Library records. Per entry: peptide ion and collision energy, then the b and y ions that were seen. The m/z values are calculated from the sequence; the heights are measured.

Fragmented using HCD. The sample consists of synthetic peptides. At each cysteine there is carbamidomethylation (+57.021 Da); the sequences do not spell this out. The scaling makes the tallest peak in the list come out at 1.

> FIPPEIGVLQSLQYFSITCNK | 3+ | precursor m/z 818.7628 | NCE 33
147.1128,"0.08" = y1
261.1557,"0.37" = y2
261.1598,"0.37" = b2
421.1864,"0.48" = y3
522.2341,"1.00" = y4
635.3181,"0.28" = y5
697.3920,"0.04" = b6
722.3502,"0.93" = y6
754.4134,"0.07" = b7
853.4818,"0.18" = b8
869.4186,"0.75" = y7
966.5659,"0.06" = b9
1032.4819,"0.73" = y8
1094.6245,"0.07" = b10
1097.5643,"0.18" = y19²⁺
1160.5405,"0.36" = y9
1181.6565,"0.07" = b11
1273.6245,"0.07" = y10
1294.7406,"0.05" = b12
1360.6566,"0.16" = y11
1422.7991,"0.04" = b13
1488.7151,"0.04" = y12
1601.7992,"0.03" = y13

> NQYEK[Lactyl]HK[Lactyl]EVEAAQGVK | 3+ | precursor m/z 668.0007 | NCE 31
147.1128,"0.35" = y1
216.1343,"0.01" = y4²⁺
243.1088,"0.77" = b2
246.1812,"0.06" = y2
303.2027,"0.31" = y3
351.6927,"0.01" = y7²⁺
401.2269,"0.01" = y8²⁺
406.1721,"0.09" = b3
431.2613,"0.14" = y4
502.2984,"0.17" = y5
535.2147,"0.02" = b4
536.7565,"0.01" = b7²⁺
565.8062,"0.02" = y10²⁺
573.3355,"0.36" = y6
634.3357,"0.40" = y11²⁺
702.3781,"0.65" = y7
715.3333,"0.06" = b10²⁺
734.3937,"0.49" = y12²⁺
735.3308,"0.02" = b5
750.8519,"0.01" = b11²⁺
798.9150,"0.30" = y13²⁺
801.4465,"0.32" = y8
872.3897,"0.02" = b6
878.9105,"0.02" = b14²⁺
880.4467,"1.00" = y14²⁺
930.4891,"0.33" = y9
944.4760,"0.01" = y15²⁺
1072.5059,"0.01" = b7
1130.6052,"0.16" = y10
1201.5483,"0.03" = b8
1267.6641,"0.12" = y11

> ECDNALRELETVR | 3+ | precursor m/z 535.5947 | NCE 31
175.1190,"0.31" = y1
188.1212,"0.03" = y3²⁺
274.1874,"0.04" = y2
290.0805,"0.04" = b2
375.2350,"0.15" = y3
405.1075,"0.01" = b3
451.7563,"0.18" = y7²⁺
504.2776,"0.26" = y4
508.2984,"0.42" = y8²⁺
543.8170,"0.44" = y9²⁺
600.8384,"0.43" = y10²⁺
617.3617,"0.10" = y5
658.3519,"1.00" = y11²⁺
738.3672,"0.14" = y12²⁺
746.4043,"0.04" = y6
988.4153,"0.01" = b8

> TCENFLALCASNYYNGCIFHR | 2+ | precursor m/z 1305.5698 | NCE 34
175.1190,"1.00" = y1
262.0856,"0.36" = b2
391.1282,"0.39" = b3
459.2463,"0.25" = y3
505.1711,"0.33" = b4
652.2396,"0.43" = b5
789.3824,"0.47" = y6
903.4254,"0.34" = y7
1066.4888,"0.23" = y8
1430.6270,"0.68" = y11
1501.6641,"0.33" = y12
1661.6947,"0.88" = y13
1774.7788,"0.41" = y14
1845.8159,"0.64" = y15

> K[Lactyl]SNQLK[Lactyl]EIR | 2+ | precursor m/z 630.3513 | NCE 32
175.1190,"1.00" = y1
288.1554,"0.26" = b2
288.2030,"0.34" = y2
322.1741,"0.02" = b5²⁺
402.1983,"0.16" = b3
417.2456,"0.29" = y3
422.2322,"0.02" = b6²⁺
429.7558,"0.01" = y6²⁺
530.2569,"0.11" = b4
617.3617,"0.31" = y4
643.3409,"0.11" = b5
730.4457,"0.25" = y5
843.4570,"0.01" = b6
858.5043,"0.19" = y6
972.5472,"0.58" = y7
1059.5793,"0.45" = y8

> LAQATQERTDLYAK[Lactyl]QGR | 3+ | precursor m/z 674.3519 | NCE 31
175.1190,"0.41" = y1
185.1284,"0.53" = b2
232.1404,"0.06" = y2
313.1870,"0.20" = b3
316.1797,"0.03" = y5²⁺
360.1990,"0.17" = y3
384.2242,"0.09" = b4
397.7114,"0.11" = y6²⁺
485.2718,"0.02" = b5
557.7780,"0.03" = b10²⁺
560.3151,"0.20" = y4
614.3200,"0.01" = b11²⁺
631.3522,"0.34" = y5
695.8517,"0.02" = b12²⁺
704.8626,"0.15" = y11²⁺
731.3702,"0.06" = b13²⁺
768.8919,"0.04" = y12²⁺
794.4155,"0.13" = y6
819.4157,"0.73" = y13²⁺
854.9343,"1.00" = y14²⁺
895.4576,"0.02" = b15²⁺
907.4996,"0.08" = y7
918.9636,"0.57" = y15²⁺
954.4821,"0.36" = y16²⁺
1114.5487,"0.02" = b10

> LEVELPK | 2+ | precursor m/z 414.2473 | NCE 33
147.1128,"0.09" = y1
243.1339,"0.19" = b2
244.1656,"1.00" = y2
342.2024,"0.03" = b3
357.2496,"0.09" = y3
471.2449,"0.02" = b4
486.2922,"0.04" = y4
585.3607,"0.15" = y5
714.4033,"0.14" = y6

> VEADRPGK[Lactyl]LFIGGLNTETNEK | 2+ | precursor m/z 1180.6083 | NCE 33
147.1128,"0.44" = y1
229.1183,"0.14" = b2
276.1554,"0.38" = y2
390.1983,"0.77" = y3
491.2460,"1.00" = y4
571.2834,"0.64" = b5
620.2886,"0.47" = y5
721.3363,"0.29" = y6
835.3792,"0.24" = y7
925.4738,"0.42" = b8
973.5207,"0.44" = y17²⁺
1038.5579,"0.49" = b9
1062.5062,"0.54" = y10
1185.6262,"0.63" = b10
1298.7103,"0.75" = b11
1322.6587,"0.21" = y12
1355.7318,"0.35" = b12
1412.7533,"0.32" = b13
1525.8373,"0.38" = b14
1639.8802,"0.42" = b15
1789.9331,"0.21" = y16
1869.9705,"0.29" = b17

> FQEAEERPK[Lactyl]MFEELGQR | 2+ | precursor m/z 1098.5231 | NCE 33
175.1190,"0.46" = y1
276.1343,"0.31" = b2
303.1775,"0.07" = y2
360.1990,"0.09" = y3
405.1768,"0.17" = b3
473.2831,"0.38" = y4
602.3256,"0.28" = y5
605.2566,"0.06" = b5
653.8267,"0.06" = y10²⁺
731.8772,"0.53" = y11²⁺
734.2991,"0.06" = b6
796.3985,"0.67" = y12²⁺
860.9198,"0.08" = y13²⁺
862.3853,"0.15" = b13²⁺
878.4366,"0.09" = y7
890.4003,"0.29" = b7
896.4384,"0.77" = y14²⁺
960.9597,"0.08" = y15²⁺
1009.4772,"0.09" = y8
1024.9889,"0.08" = y16²⁺
1209.5933,"0.05" = y9
1306.6460,"1.00" = y10
1318.6096,"0.11" = b10
1465.6780,"0.06" = b11
1594.7206,"0.26" = b12
1723.7632,"0.35" = b13
1836.8473,"0.11" = b14
1893.8688,"0.10" = b15

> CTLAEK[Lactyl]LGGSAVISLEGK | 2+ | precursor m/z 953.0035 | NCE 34
147.1128,"0.32" = y1
204.1343,"0.36" = y2
333.1768,"0.29" = y3
446.2609,"0.23" = y4
533.2930,"0.91" = y5
646.3770,"0.55" = y6
745.4454,"0.17" = y7
816.4825,"0.09" = y8
903.5146,"0.13" = y9
945.4710,"0.05" = b8
960.5360,"0.22" = y10
1017.5575,"1.00" = y11
1130.6416,"0.65" = y12
1330.7577,"0.22" = y13
1459.8003,"0.16" = y14
1530.8374,"0.15" = y15

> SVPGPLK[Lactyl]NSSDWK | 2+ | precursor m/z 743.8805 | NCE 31
147.1128,"0.12" = y1
187.1077,"0.06" = b2
284.1605,"0.01" = b3
333.1921,"0.39" = y2
341.1819,"0.01" = b4
376.2211,"0.01" = b7²⁺
448.2191,"0.02" = y3
520.2745,"0.01" = b10²⁺
535.2511,"0.02" = y4
573.7931,"0.24" = y9²⁺
602.3038,"0.09" = y10²⁺
622.2831,"0.03" = y5
650.8303,"1.00" = y11²⁺
700.3644,"0.02" = y12²⁺
736.3260,"0.13" = y6
936.4421,"0.07" = y7
1049.5262,"0.04" = y8
1146.5790,"0.07" = y9
1154.5688,"0.03" = b11
1203.6005,"0.07" = y10
1300.6532,"0.09" = y11

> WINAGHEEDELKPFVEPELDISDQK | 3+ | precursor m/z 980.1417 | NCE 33
147.1128,"0.17" = y1
275.1714,"0.18" = y2
300.1707,"0.10" = b2
390.1983,"0.08" = y3
414.2136,"0.08" = b3
474.2376,"0.07" = y8²⁺
477.2303,"0.33" = y4
590.3144,"0.28" = y5
679.3311,"0.08" = b6
705.3414,"0.15" = y6
758.8801,"0.10" = y13²⁺
818.4254,"0.14" = y7
937.4163,"0.08" = b8
947.4680,"0.06" = y8
947.9521,"0.06" = b16²⁺
1044.5208,"1.00" = y9
1052.4432,"0.11" = b9
1173.5634,"0.24" = y10
1181.4858,"0.37" = b10
1272.6318,"0.22" = y11
1294.5698,"0.36" = b11
1422.6648,"0.19" = b12
1516.7529,"0.46" = y13

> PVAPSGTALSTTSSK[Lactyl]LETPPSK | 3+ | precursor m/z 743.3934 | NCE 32
147.1128,"0.25" = y1
197.1284,"0.40" = b2
234.1448,"0.03" = y2
268.1656,"0.22" = b3
386.2160,"0.01" = y7²⁺
428.2504,"1.00" = y4
452.2504,"0.03" = b5
486.2740,"0.16" = y8²⁺
529.2980,"0.32" = y5
529.7900,"0.02" = y9²⁺
610.3195,"0.07" = b7
623.8299,"0.01" = y11²⁺
658.3406,"0.30" = y6
681.3566,"0.17" = b8
771.4247,"0.25" = y7
794.4407,"0.20" = b9
881.4727,"0.10" = b10
971.5408,"0.72" = y8
981.0073,"0.04" = y19²⁺
982.5204,"0.03" = b11
1016.5259,"0.03" = y20²⁺
1041.5337,"0.02" = b21²⁺
1058.5729,"0.17" = y9
1145.6049,"0.18" = y10
1170.6001,"0.01" = b13
1246.6525,"0.01" = y11
1347.7002,"0.02" = y12
1457.7482,"0.03" = b15